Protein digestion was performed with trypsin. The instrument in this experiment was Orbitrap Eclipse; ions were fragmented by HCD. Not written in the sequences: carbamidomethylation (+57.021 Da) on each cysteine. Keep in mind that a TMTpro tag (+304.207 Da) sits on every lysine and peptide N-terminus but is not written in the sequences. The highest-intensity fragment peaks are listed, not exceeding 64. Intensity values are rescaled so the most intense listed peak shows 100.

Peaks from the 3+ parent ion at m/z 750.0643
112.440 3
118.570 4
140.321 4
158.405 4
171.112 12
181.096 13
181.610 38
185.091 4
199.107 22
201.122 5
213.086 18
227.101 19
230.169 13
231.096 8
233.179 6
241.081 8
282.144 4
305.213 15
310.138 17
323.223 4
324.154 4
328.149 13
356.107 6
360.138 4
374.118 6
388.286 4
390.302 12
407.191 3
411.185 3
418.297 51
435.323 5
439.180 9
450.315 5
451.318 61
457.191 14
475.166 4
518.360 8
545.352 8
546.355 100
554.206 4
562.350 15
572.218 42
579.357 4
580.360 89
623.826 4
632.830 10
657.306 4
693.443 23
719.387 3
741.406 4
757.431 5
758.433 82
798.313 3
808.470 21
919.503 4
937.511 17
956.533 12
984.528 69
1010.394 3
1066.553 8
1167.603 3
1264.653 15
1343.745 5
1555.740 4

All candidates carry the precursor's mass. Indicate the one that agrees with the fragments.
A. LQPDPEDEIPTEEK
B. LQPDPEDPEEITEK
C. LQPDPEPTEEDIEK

Which one? C, LQPDPEPTEEDIEK.

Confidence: 0.99
Fragment assignments: 451.318 y1; 580.360 y2; 693.443 y3; 808.470 y4; 937.511 y5; 1066.553 y6; 1167.603 y7; 1264.653 y8; 632.830 y8²⁺; 418.297 b1; 546.355 b2; 758.433 b4; 984.528 b6; 1555.740 b11; 562.350 y2-H2O; 919.503 y5-H2O; 623.826 y8-H2O²⁺; 741.406 b4-NH3; 390.302 a1; 518.360 a2; 956.533 a6; 171.112 int PT-CO; 181.096 int PT-H2O; 185.091 int PD-CO; 199.107 int PT; 213.086 int PD; 227.101 int PE; 231.096 int TE; 310.138 int PDP; 324.154 int PEP; 328.149 int EPT; 356.107 int EED-H2O; 360.138 int TEE; 374.118 int EED; 439.180 int PDPE; 457.191 int EPTE; 475.166 int TEED; 572.218 int PTEED; 305.213 intact tag